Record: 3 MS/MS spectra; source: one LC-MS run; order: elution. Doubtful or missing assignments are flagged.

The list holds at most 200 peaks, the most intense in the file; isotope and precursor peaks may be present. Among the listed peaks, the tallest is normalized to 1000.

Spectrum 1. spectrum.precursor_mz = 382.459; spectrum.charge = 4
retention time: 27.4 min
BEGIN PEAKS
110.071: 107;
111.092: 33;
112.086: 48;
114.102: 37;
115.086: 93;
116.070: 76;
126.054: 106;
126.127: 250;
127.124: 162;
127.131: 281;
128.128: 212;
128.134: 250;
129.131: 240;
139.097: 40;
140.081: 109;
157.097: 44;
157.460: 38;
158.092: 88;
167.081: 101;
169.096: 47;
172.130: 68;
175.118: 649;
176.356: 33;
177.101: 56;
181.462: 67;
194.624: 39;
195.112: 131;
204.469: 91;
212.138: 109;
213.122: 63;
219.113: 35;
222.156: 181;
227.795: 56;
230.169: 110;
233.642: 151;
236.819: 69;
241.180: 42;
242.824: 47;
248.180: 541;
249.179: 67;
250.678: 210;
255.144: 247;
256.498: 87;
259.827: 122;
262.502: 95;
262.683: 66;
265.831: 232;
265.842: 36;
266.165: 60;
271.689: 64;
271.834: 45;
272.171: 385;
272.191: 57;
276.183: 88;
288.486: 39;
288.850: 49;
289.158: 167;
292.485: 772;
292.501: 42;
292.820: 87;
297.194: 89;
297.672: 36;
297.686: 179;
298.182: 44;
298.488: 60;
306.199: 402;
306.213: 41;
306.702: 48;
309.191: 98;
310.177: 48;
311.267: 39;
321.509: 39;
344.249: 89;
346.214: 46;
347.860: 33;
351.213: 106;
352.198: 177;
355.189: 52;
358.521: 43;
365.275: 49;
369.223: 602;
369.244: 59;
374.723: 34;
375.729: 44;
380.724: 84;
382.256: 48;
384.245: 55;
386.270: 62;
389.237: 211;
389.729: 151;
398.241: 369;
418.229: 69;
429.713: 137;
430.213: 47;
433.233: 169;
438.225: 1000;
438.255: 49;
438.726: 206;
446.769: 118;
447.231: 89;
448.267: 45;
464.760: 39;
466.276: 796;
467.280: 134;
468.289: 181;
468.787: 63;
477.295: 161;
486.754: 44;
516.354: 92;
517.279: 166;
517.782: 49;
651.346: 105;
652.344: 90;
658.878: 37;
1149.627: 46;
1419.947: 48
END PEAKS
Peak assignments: 175.118 y1, 272.171 y2, 369.223 y3, 466.276 y4, 233.642 y4++, 386.270 b1, 271.689 b2++, 181.462 b2+++, 355.189 b3++, 447.231 b5++, 298.488 b5+++, 158.092 y1-NH3, 255.144 y2-NH3, 351.213 y3-H2O, 352.198 y3-NH3, 448.267 y4-H2O, 262.683 b2-H2O++, 306.199 b3-H3PO4++, 398.241 b5-H3PO4++, 438.225 b5-H2O++, 446.769 b6-H3PO4++, 486.754 b6-H2O++, 169.096 PA internal, 195.112 PP internal, 112.086 immonium R-NH3, 230.169 cleaved tag, 126.127 reporter ion, 127.124 reporter ion, 127.131 reporter ion, 128.128 reporter ion, 128.134 reporter ion, 129.131 reporter ion, 306.702 b3-H3PO4++ isotope, 438.726 b5-H2O++ isotope, 467.280 y4 isotope
Candidate peptides:
  [+229.1629]-RRS[+79.9663]PSPAPPPR 99%
Molecular formula: C60[13C]4H109N21[15N]O19P | Taxon: Homo sapiens

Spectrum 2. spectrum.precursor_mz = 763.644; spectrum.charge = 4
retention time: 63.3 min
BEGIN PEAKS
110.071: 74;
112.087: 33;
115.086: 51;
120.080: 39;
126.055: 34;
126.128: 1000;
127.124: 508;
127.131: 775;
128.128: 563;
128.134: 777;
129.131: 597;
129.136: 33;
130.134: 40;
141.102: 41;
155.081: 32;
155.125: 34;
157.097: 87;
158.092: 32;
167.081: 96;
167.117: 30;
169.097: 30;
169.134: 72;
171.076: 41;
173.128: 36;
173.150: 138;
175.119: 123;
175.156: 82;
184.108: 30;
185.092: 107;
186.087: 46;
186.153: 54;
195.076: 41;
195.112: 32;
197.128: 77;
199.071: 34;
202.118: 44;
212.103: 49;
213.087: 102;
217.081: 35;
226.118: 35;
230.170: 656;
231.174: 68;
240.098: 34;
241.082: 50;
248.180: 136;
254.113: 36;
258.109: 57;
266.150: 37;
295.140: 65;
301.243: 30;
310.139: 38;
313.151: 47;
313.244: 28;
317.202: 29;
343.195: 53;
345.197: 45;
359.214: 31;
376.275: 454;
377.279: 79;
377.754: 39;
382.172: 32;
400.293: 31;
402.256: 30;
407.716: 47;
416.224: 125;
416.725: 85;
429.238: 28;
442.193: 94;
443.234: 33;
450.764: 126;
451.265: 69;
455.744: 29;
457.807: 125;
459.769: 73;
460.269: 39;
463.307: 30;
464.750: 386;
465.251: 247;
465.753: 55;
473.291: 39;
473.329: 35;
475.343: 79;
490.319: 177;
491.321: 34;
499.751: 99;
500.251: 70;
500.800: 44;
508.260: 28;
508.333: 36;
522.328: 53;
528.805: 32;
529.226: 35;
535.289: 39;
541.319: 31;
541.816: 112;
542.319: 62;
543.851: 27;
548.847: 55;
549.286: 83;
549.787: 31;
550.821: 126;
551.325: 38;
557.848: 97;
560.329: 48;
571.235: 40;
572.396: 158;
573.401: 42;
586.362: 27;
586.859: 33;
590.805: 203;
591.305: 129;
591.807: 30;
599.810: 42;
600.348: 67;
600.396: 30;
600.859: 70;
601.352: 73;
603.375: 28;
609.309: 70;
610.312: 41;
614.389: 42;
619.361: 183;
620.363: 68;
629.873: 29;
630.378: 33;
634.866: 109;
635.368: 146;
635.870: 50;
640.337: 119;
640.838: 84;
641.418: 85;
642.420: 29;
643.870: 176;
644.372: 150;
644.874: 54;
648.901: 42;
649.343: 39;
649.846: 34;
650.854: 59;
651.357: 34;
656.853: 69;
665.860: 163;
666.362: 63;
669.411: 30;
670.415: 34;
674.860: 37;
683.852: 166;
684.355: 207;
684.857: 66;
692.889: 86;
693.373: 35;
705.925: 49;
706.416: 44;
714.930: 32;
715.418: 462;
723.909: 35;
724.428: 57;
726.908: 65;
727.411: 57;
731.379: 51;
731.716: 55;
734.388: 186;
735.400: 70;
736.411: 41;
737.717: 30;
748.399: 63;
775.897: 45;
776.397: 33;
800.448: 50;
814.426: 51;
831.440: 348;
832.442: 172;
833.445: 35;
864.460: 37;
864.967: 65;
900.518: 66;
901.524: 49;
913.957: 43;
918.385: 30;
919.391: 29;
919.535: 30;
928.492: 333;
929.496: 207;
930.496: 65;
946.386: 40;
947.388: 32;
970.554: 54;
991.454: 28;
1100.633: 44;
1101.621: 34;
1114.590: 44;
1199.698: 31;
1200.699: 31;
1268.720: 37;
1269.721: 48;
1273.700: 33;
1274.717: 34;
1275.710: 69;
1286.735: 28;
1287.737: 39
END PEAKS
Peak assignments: 376.275 y1, 490.319 y2, 619.361 y3, 734.388 y4, 831.440 y5, 416.224 y5++, 928.492 y6, 464.750 y6++, 499.751 b4++, 549.286 b5++, 599.810 b6++, 649.343 b7++, 473.291 y2-NH3, 601.352 y3-H2O, 455.744 y6-H2O++, 900.518 b4-H3PO4, 450.764 b4-H3PO4++, 1100.633 b6-H3PO4, 550.821 b6-H3PO4++, 590.805 b6-H2O++, 1199.698 b7-H3PO4, 640.337 b7-H2O++, 1286.735 b8-H3PO4, 643.870 b8-H3PO4++, 683.852 b8-H2O++, 775.897 b10-H2O++, 864.460 b12-H3PO4++, 141.102 AP-CO internal, 157.097 SP-CO internal, 158.092 NA-CO internal, 167.081 SP-H2O internal, 167.117 PP-CO internal, 169.097 AP internal, 185.092 SP internal, 186.087 NA internal, 195.112 PP internal, 213.087 PD internal, 240.098 QE-H2O internal, 258.109 QE internal, 266.150 APP internal, 295.140 PSQ-H2O internal, 310.139 PPD internal, 313.151 PSQ internal, 442.193 PSQE internal, 230.170 cleaved tag, 126.128 reporter ion, 127.124 reporter ion, 127.131 reporter ion, 128.128 reporter ion, 128.134 reporter ion, 129.131 reporter ion, 129.136 reporter ion, 130.134 reporter ion, 231.174 cleaved tag isotope, 377.279 y1 isotope, 416.725 y5++ isotope, 451.265 b4-H3PO4++ isotope, 465.251 y6++ isotope, 465.753 y6++ 2nd isotope, 491.321 y2 isotope, 500.251 b4++ isotope, 549.787 b5++ isotope, 551.325 b6-H3PO4++ isotope, 591.305 b6-H2O++ isotope, 591.807 b6-H2O++ 2nd isotope, 620.363 y3 isotope, 640.838 b7-H2O++ isotope, 644.372 b8-H3PO4++ isotope, 644.874 b8-H3PO4++ 2nd isotope, 649.846 b7++ isotope, 684.355 b8-H2O++ isotope, 684.857 b8-H2O++ 2nd isotope, 776.397 b10-H2O++ isotope, 832.442 y5 isotope, 833.445 y5 2nd isotope, 864.967 b12-H3PO4++ isotope, 901.524 b4-H3PO4 isotope, 929.496 y6 isotope, 930.496 y6 2nd isotope, 1200.699 b7-H3PO4 isotope, 1287.737 b8-H3PO4 isotope
Candidate peptides:
  [+229.1629]-S[+79.9663]K[+229.1629]EDVTVSPSQEINAPPDENK[+229.1629] 99%
Molecular formula: C119[13C]12H215N29[15N]3O48P | Taxon: Homo sapiens

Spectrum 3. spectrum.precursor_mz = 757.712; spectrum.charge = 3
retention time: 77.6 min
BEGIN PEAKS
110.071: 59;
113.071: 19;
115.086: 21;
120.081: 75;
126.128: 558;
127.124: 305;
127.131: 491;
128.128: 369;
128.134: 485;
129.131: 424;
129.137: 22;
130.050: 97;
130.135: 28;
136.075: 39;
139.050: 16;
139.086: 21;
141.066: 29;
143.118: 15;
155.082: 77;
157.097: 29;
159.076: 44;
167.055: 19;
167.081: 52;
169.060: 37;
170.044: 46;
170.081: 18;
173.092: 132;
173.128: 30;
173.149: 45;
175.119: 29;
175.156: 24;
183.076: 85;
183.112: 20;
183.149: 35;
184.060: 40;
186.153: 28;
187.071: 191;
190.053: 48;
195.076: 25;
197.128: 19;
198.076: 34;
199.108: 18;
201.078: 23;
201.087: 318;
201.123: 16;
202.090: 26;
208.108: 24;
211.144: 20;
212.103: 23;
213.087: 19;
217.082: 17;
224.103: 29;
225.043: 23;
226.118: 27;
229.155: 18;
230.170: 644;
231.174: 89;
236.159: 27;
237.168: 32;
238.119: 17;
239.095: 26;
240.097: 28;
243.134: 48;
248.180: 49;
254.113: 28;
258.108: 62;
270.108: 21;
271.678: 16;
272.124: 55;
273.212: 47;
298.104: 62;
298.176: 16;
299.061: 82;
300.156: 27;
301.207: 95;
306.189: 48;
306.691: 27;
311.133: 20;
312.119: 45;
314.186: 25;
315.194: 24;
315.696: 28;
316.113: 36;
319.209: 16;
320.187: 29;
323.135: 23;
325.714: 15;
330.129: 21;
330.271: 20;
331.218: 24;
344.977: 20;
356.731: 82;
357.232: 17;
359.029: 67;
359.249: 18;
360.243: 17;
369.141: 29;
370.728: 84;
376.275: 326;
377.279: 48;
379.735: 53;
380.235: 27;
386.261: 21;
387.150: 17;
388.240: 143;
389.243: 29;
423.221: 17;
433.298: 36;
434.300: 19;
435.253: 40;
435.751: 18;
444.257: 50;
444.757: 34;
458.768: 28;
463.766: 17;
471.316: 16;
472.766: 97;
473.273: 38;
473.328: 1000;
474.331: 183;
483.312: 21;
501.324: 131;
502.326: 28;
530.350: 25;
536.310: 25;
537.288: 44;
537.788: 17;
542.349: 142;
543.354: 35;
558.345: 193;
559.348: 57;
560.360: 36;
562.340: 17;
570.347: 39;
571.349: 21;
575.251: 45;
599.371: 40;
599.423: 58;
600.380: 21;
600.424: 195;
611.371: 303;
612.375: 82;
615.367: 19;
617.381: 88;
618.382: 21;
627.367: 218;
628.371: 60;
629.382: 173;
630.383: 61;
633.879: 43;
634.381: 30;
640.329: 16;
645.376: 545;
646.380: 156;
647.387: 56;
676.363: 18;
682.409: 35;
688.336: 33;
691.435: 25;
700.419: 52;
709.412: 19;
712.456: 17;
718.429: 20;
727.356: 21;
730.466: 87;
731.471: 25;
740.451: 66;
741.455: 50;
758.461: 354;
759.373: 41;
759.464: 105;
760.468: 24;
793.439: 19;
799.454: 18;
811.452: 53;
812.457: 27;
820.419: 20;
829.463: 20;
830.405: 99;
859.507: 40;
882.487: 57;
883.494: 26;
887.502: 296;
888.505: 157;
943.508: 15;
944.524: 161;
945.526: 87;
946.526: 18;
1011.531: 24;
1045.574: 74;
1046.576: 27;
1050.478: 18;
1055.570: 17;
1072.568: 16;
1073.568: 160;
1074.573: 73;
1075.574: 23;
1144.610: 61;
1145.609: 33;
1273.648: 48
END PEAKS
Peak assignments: 376.275 y1, 473.328 y2, 237.168 y2++, 640.329 y3, 727.356 y4, 301.207 b1, 388.240 b2, 501.324 b3, 558.345 b4, 645.376 b5, 887.502 b7, 944.524 b8, 1073.568 b9, 1144.610 b10, 1273.648 b11, 359.249 y1-NH3, 542.349 y3-H3PO4, 271.678 y3-H3PO4++, 629.382 y4-H3PO4, 315.194 y4-H3PO4++, 700.419 y5-H3PO4, 829.463 y6-H3PO4, 483.312 b3-H2O, 627.367 b5-H2O, 740.451 b6-H2O, 273.212 a1, 360.243 a2, 530.350 a4, 617.381 a5, 859.507 a7, 1045.574 a9, 141.066 AS-H2O internal, 159.076 AS internal, 169.060 EG-H2O internal, 173.092 EA-CO internal, 173.128 SL-CO internal, 183.076 EA-H2O internal, 183.112 SL-H2O internal, 187.071 EG internal, 201.087 EA internal, 201.123 SL internal, 240.097 GEA-H2O internal, 243.134 LE internal, 254.113 AEA-H2O internal, 258.108 GEA internal, 272.124 AEA internal, 298.104 EGE-H2O internal, 300.156 LEG internal, 312.119 EAE-H2O internal, 316.113 EGE internal, 330.129 EAE internal, 387.150 EGEA internal, 230.170 cleaved tag, 126.128 reporter ion, 127.124 reporter ion, 127.131 reporter ion, 128.128 reporter ion, 128.134 reporter ion, 129.131 reporter ion, 129.137 reporter ion, 130.135 reporter ion, 202.090 EA internal isotope, 231.174 cleaved tag isotope, 377.279 y1 isotope, 389.243 b2 isotope, 474.331 y2 isotope, 502.326 b3 isotope, 543.354 y3-H3PO4 isotope, 559.348 b4 isotope, 618.382 a5 isotope, 628.371 b5-H2O isotope, 630.383 y4-H3PO4 isotope, 646.380 b5 isotope, 647.387 b5 2nd isotope, 741.455 b6-H2O isotope, 888.505 b7 isotope, 945.526 b8 isotope, 946.526 b8 2nd isotope, 1046.576 a9 isotope, 1074.573 b9 isotope, 1075.574 b9 2nd isotope, 1145.609 b10 isotope
Candidate peptides:
  [+229.1629]-ASLGSLEGEAEAEASS[+79.9663]PK[+229.1629] 75%
  [+229.1629]-ASLGSLEGEAEAEAS[+79.9663]SPK[+229.1629] 25%
Taxon: Homo sapiens

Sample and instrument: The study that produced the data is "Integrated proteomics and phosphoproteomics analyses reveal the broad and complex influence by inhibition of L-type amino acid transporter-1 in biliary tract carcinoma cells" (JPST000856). Species sampled: Homo sapiens. The sample: strain: HuCCT1; material: biliary tract cancer cells; extract: IMAC phosphopeptide enrichment. Digestion of the proteins employed trypsin. Recorded on Q Exactive.